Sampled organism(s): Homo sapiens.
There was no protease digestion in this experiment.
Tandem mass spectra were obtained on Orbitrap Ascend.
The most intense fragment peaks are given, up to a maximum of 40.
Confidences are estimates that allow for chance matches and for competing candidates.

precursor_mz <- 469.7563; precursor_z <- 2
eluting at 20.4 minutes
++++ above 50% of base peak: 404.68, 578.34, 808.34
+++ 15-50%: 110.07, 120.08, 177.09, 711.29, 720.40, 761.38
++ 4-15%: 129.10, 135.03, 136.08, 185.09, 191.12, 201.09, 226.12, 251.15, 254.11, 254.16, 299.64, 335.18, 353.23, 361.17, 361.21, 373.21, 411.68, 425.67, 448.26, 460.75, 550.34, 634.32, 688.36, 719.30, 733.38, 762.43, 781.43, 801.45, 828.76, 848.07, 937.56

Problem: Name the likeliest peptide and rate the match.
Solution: RPVPQPSSA
Confidence: very high

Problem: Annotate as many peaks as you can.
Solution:
* 578.34 = b(5)
* 177.09 = y(2)
* 353.23 = b(3)
* 254.16 = b(2)
* 361.17 = y(4)
* 762.43 = b(7)
* 373.21 = b(7)-NH3^2
* 550.34 = a(5)
* 460.75 = prec-H2O^2

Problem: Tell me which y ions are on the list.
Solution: y2 and y4.

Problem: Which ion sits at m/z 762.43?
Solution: You are looking at b(7) at m/z 762.43, which corresponds to the first 7 residues (RPVPQPS), charge 1+.

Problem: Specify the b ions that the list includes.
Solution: b2, b3, b5 and b7.

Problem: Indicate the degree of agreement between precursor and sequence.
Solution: A theoretical m/z of 469.7563 puts the error at -0.1 ppm.